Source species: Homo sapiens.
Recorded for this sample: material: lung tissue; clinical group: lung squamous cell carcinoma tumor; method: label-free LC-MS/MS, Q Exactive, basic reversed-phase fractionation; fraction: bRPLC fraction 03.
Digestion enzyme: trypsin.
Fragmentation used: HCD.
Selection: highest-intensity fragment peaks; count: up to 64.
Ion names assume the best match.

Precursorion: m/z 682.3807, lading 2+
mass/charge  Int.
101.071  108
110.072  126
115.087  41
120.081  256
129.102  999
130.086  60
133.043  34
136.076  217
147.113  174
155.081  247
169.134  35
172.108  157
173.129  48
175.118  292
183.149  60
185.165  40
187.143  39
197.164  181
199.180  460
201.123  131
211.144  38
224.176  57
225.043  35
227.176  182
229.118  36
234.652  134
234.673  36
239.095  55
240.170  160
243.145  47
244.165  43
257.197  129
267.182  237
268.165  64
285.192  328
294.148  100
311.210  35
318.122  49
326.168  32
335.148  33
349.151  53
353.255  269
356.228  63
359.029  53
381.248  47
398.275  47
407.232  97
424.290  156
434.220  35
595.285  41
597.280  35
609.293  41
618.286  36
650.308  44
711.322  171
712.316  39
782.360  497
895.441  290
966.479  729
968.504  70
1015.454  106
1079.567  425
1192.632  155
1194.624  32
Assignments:
133.043,Imm-C(cam)
136.076,Imm-Y
172.108,b1
175.118,y1
199.180,internal II-CO
227.176,internal II
257.197,a2
267.182,b2-H2O
268.165,b2-NH3
285.192,b2
318.122,y2-NH3
335.148,y2
349.151,internal ANY
381.248,b3-NH3
398.275,b3
434.220,y3
597.280,y4
711.322,y5
782.360,y6
895.441,y7
966.479,y8
1079.567,y9
Proposed peptide: (carb)-KIIAIANYVC(cam)R
How sure: near certain
Alternative assignments: none found
PTMs: carbamylation on the N-terminus and carbamidomethylation on C10 | Error: +1.9 ppm | Matched intensity: 50% | Species: Homo sapiens